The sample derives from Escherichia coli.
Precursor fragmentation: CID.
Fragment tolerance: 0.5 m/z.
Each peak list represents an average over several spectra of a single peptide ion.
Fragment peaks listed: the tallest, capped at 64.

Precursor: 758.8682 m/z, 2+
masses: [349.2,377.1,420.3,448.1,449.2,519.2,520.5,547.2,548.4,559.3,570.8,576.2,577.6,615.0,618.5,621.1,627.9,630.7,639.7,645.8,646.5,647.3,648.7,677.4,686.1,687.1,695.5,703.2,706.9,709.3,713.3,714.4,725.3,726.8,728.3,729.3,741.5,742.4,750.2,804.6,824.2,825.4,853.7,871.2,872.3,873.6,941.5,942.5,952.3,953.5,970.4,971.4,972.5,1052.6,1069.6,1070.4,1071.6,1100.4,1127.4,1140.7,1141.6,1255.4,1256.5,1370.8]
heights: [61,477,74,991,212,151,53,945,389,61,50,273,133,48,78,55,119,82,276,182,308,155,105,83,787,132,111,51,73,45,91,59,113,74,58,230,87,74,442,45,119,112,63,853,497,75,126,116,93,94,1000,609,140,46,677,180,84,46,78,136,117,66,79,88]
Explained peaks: 576.2 is y4 | 713.3 is y5 +H | 871.2 is y7 +TG | 970.4 is y8 +V | 1069.6 is y9 +V | 1140.7 is y10 +A | 570.8 is y10++ | 703.2 is y12++ +QH | 377.1 is b3 +Q[Gln->pyro-Glu]QH | 448.1 is b4 +A | 547.2 is b5 +V | 646.5 is b6 +V | 941.5 is b9 +TGH | 1127.4 is b10 +W | 1255.4 is b11 +Q | 1370.8 is b12 +D | 686.1 is b12++ | 559.3 is y4-NH3 | 1052.6 is y9-NH3 | 729.3 is b7-H2O | 349.2 is a3 | 420.3 is a4 | 519.2 is a5 | 750.2 is precursor-H2O++ | 449.2 is b4 isotope | 872.3 is y7 isotope | 971.4 is y8 isotope | 1070.4 is y9 isotope | 1141.6 is y10 isotope
Call: Q[Gln->pyro-Glu]QHAVVTGHWQDK
Assignment confidence: confident, 99%
Other possibilities: none
Elemental formula: C67H97N21O20
Monoisotopic mass: 1515.7219 Da
Intensity explained: 73%
Organism: Escherichia coli
Residues whose order the peaks leave open: Q2-H3, T7-G8